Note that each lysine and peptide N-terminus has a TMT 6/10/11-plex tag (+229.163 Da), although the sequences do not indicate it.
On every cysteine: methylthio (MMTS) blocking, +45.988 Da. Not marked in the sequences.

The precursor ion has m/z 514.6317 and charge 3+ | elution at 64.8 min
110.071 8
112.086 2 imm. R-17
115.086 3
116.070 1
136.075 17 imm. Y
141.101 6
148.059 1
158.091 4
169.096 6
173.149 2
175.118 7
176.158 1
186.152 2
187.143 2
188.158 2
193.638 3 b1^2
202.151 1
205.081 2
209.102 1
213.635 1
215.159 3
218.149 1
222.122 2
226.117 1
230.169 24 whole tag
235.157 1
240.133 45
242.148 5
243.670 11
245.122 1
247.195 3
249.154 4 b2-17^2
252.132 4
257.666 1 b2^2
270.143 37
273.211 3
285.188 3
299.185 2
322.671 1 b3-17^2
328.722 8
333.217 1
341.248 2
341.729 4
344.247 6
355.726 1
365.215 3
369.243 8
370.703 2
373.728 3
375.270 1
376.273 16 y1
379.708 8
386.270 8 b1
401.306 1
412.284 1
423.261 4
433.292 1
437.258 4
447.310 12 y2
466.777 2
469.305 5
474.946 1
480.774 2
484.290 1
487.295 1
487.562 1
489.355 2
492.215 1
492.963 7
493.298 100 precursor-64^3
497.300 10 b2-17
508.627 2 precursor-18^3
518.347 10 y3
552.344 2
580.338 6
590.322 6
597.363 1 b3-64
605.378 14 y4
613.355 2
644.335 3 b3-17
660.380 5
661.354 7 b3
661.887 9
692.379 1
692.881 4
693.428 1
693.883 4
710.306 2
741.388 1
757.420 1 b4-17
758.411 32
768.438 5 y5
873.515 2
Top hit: RQM[Oxidation]IYSAAK (confidence 99%)
Theoretical neutral mass: 1540.8801 Da | Explained intensity: 42% | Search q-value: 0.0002

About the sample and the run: Species listed for the study: Mus musculus and Rattus norvegicus. Protease used: trypsin. These spectra were measured on Q Exactive HF.